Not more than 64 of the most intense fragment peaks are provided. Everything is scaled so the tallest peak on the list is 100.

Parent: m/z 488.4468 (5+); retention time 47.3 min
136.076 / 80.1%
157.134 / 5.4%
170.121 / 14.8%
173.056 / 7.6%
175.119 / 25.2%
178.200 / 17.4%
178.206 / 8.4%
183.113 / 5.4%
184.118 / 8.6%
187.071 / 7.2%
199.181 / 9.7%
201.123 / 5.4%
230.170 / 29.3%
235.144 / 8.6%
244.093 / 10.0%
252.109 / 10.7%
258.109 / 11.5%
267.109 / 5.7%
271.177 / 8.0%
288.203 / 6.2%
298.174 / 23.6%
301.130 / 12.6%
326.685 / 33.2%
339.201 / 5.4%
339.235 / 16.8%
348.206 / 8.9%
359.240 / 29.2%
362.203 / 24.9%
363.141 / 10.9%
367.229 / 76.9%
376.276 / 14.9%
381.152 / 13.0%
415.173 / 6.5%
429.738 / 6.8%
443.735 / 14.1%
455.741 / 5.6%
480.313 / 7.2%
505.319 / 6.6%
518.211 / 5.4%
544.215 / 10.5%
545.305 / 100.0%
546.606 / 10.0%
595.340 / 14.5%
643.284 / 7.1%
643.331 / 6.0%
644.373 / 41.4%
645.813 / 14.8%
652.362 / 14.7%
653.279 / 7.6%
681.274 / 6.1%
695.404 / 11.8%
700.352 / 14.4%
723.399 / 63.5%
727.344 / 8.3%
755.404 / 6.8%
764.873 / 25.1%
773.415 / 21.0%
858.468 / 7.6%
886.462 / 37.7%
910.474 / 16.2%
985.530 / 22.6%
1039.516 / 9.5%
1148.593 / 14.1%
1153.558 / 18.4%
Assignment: [TMT6plex]-HIDGAYVYHNEHEVGEAIR
Est. probability: 99%
Calculated mass: 2437.1978 Da
Precursor mass error: -0.1 ppm
Explained intensity: 87%
Measured neutral mass: 2437.198 Da
Order not fixed by the main ion series: G15-E16
Explained peaks: y5 = 545.305; Imm-Y = 136.076; b1 = 367.229; b5 = 723.399; y6 = 644.373; b6 = 886.462; b4 2+ = 326.685; cleaved tag = 230.170; y3 = 359.240; y1 = 175.119; b11 2+ = 764.873; b5 2+ = 362.203; b3 2+ = 298.174; b7 = 985.530; y7 = 773.415; y10 = 1153.558; a1 = 339.235; y8 = 910.474; y11 2+ = 645.813; b4 = 652.362; b3 = 595.340; b10 2+ = 700.352; b8 = 1148.593; b6 2+ = 443.735; internal HNE = 381.152; internal YH = 301.130; a5 = 695.404; internal GEA = 258.109; internal HNE-H2O = 363.141; internal HN = 252.109; internal YHNE = 544.215; internal NE = 244.093; y9 = 1039.516; b1 2+ = 184.118; y12 2+ = 727.344; y2-NH3 = 271.177; a6 = 858.468; internal DG = 173.056; internal GE = 187.071; b2 = 480.313; y7-H2O = 755.404; internal YHN = 415.173; y2 = 288.203; b9 2+ = 643.331; internal EH = 267.109; y8 2+ = 455.741; internal HNEH = 518.211

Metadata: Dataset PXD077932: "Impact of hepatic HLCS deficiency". The origin of the sample is Mus musculus. The sample: run type: fraction series; material: liver; genotype: Hlcs floxed; time: 24 h fasted; tmt mix: eGFP-injected control and iCre-injected Hlcs liver knockout; fraction: 21. The enzyme used for digestion was trypsin. Acquisition details: instrument Orbitrap Fusion Lumos, fragmentation HCD.